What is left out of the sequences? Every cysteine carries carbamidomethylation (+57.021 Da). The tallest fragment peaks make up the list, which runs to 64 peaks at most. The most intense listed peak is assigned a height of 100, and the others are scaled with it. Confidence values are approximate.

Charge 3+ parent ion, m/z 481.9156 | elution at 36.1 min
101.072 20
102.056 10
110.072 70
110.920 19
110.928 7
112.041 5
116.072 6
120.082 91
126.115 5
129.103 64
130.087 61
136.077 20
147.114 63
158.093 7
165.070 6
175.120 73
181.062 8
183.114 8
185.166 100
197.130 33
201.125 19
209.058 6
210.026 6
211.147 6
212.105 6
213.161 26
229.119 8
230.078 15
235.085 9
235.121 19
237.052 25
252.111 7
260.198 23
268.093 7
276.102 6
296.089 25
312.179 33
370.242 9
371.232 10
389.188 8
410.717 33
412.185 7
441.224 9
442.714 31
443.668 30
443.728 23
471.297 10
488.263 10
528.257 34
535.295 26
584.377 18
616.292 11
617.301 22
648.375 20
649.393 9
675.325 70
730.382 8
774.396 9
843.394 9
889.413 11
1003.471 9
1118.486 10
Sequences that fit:
1. IVLDNS(fo)VFSEHR, 0.90
Mods: formylation on S6; Share of listed intensity explained: 45%; Cleavages seen: 10 of 11; Precursor neutral mass: 1442.725 Da; Order taken from the database: I1-V2
What each peak is:
m/z 102.056: Imm-E
m/z 110.072: Imm-H
m/z 120.082: Imm-F
m/z 158.093: y1-NH3
m/z 175.120: y1
m/z 185.166: a2
m/z 201.125: int(LD-CO)
m/z 212.105: y3-H2O++
m/z 213.161: b2
m/z 229.119: int(LD)
m/z 230.078: int(DN)
m/z 312.179: y2
m/z 441.224: y3
m/z 528.257: y4
m/z 616.292: y10++
m/z 675.325: y5
m/z 774.396: y6
m/z 889.413: y7
m/z 1003.471: y8
m/z 1118.486: y9

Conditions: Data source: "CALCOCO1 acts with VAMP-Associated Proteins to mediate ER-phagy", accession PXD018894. The analysed material came from Homo sapiens. The sample: strain: Flp-In T-REx HEK293; material: cell lysate; genotype: stable expression of EGFP-CALCOCO1; treatment: bait: EGFP-CALCOCO1; extract: GFP immunoprecipitate. Cleavage enzyme: trypsin. These are HCD spectra acquired on Q Exactive.